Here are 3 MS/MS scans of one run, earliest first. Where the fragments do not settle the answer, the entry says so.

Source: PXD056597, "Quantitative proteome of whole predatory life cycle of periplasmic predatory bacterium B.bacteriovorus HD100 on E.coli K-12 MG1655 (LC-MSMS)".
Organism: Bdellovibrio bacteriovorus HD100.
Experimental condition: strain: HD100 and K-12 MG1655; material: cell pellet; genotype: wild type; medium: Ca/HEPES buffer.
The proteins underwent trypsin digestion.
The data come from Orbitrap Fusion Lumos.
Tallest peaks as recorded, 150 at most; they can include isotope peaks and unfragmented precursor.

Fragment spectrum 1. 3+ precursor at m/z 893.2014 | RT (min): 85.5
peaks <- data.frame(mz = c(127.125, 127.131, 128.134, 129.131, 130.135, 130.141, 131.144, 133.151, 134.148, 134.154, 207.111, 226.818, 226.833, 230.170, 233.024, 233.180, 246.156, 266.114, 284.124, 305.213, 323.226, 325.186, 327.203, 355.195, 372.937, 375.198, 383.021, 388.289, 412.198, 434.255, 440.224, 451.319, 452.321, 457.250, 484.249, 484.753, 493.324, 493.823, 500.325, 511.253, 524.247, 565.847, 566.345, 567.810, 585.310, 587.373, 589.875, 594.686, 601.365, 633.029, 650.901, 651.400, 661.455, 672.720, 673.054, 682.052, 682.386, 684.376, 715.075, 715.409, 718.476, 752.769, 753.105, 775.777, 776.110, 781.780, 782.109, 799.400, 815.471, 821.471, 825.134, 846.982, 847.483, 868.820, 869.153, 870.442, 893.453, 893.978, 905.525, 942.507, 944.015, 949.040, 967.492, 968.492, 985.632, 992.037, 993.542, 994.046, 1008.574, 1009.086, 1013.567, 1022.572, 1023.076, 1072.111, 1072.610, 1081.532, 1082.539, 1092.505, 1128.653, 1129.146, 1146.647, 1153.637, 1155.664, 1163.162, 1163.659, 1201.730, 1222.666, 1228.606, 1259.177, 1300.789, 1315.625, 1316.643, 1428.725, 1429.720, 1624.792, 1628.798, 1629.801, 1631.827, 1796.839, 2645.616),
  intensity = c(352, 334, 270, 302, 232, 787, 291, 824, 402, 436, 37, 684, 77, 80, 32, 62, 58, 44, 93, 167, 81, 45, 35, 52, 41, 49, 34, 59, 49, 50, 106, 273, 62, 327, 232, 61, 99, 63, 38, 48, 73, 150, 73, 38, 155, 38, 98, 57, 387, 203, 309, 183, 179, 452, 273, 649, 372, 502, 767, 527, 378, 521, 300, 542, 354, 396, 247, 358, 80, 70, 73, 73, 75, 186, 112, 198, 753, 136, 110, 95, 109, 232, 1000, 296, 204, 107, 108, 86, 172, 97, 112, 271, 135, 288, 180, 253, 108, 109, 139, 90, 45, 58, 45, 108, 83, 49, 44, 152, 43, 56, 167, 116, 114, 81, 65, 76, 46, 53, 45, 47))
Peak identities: y1 +K[TMTpro] at 451.319; y3 +PL at 661.455; y4 +G at 718.476; y7 +PGI at 985.632; y7(2+) at 493.324; b3(2+) +[TMTpro]-K[TMTpro]YV at 500.325; b4(2+) +M at 565.847; b5 +A at 1201.730; b5(2+) at 601.365; b6 +V at 1300.789; b6(2+) at 650.901; b10(2+) at 846.982; intact tag at 305.213; reporter at 127.125; reporter at 127.131; reporter at 128.134; reporter at 129.131; reporter at 130.135; reporter at 130.141; reporter at 131.144; reporter at 133.151; reporter at 134.148; reporter at 134.154; y1+i at 452.321; y7(2+)+i at 493.823; b4(2+)+i at 566.345; b6(2+)+i at 651.400; b10(2+)+i at 847.483
Sequence: [TMTpro]-K[TMTpro]YVMAVFTGSPGIGPLK[TMTpro] - very high

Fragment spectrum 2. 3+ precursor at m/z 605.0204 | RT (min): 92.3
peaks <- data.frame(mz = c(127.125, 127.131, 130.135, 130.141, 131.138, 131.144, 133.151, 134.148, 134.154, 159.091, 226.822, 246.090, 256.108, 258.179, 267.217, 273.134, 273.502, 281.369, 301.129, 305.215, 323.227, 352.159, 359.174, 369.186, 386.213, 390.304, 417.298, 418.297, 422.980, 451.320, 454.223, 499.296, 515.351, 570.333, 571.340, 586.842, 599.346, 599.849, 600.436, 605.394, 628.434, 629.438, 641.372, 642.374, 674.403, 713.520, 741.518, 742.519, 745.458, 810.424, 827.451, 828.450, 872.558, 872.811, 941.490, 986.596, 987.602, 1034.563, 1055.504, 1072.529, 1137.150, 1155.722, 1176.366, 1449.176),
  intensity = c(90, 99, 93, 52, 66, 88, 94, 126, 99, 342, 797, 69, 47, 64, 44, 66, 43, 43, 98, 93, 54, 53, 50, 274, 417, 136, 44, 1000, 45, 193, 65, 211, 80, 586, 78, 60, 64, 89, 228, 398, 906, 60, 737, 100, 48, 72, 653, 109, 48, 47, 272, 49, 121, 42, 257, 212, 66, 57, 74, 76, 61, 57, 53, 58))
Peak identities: y3 +PNR at 386.213; y4 +L at 499.296; y5 +A at 570.333; y6 +A at 641.372; y7 +W at 827.451; y8 +N at 941.490; y9 +M at 1072.529; b1 +[TMTpro]-L at 418.297; b2 +P at 515.351; b3 +I at 628.434; b4 +L at 741.518; b5 +M at 872.558; b6 +N at 986.596; y3-NH3 at 369.186; y7-NH3 at 810.424; y9-NH3 at 1055.504; a1 at 390.304; a3 at 600.436; a4 at 713.520; p-NH3(3+) at 599.346; internal MN at 246.090; internal NW-CO at 273.134; internal NW at 301.129; internal LMN at 359.174; imm W at 159.091; intact tag at 305.215; reporter at 127.125; reporter at 127.131; reporter at 130.135; reporter at 130.141; reporter at 131.138; reporter at 131.144; reporter at 133.151; reporter at 134.148; reporter at 134.154; y5+i at 571.340; b3+i at 629.438; y6+i at 642.374; b4+i at 742.519; y7+i at 828.450; b6+i at 987.602
Sequence: [TMTpro]-LPILMNWAALPNR - moderate / [TMTpro]-IPILMNWAALPNR - very low

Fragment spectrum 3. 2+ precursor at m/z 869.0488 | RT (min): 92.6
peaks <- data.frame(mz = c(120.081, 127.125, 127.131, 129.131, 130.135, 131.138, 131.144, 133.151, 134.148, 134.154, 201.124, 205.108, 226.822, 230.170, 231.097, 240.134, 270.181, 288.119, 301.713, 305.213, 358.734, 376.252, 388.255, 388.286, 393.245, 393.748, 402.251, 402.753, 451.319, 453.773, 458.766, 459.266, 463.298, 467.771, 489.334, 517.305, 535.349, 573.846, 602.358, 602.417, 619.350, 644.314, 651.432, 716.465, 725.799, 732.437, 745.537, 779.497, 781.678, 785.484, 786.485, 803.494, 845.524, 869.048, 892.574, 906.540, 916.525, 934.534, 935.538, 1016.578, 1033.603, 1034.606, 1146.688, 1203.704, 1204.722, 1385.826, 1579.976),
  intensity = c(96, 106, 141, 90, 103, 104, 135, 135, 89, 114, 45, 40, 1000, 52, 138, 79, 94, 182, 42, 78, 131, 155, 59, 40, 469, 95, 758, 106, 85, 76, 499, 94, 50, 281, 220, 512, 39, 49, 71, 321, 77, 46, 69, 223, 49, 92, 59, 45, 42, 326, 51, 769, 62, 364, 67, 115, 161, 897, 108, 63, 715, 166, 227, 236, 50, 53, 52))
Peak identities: y1 +K[TMTpro] at 451.319; y3 +SL at 651.432; y4 +Q at 779.497; y5 +L at 892.574; b2 +[TMTpro]-WQ at 619.350; b3 +L at 732.437; b4 +I at 845.524; a1 at 463.298; p(2+) at 869.048; intact tag at 305.213; reporter at 127.125; reporter at 127.131; reporter at 129.131; reporter at 130.135; reporter at 131.138; reporter at 131.144; reporter at 133.151; reporter at 134.148; reporter at 134.154
Sequence: [TMTpro]-WQLILQSLK[TMTpro] - high